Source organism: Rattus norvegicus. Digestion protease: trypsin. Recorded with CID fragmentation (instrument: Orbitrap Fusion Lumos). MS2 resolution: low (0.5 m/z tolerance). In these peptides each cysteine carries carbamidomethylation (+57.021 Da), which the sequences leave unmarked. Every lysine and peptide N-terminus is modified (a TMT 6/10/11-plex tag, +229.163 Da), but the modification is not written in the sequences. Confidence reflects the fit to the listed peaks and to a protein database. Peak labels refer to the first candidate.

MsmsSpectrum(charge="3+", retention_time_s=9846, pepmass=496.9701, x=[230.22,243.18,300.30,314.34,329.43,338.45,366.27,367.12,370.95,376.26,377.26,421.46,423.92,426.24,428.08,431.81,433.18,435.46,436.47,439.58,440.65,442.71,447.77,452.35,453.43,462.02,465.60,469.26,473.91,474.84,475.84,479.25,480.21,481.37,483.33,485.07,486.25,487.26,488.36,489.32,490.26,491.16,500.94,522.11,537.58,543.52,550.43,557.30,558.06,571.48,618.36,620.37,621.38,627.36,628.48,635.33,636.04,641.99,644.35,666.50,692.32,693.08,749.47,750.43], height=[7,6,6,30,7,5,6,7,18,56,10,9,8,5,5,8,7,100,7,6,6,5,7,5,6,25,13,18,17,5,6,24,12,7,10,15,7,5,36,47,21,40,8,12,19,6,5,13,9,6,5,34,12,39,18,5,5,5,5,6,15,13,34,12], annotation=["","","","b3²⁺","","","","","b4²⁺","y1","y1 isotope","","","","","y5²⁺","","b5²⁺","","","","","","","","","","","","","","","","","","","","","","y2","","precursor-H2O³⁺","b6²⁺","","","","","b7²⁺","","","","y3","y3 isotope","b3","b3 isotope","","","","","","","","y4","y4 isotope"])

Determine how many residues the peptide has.
Length: 8 residues.

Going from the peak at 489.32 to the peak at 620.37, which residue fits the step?
Peak-to-peak difference 131.05; matches methionine (M), residue mass 131.04.

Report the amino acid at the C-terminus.
Lysine (K).

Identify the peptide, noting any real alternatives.
IFHIEMLK (confidence 95%)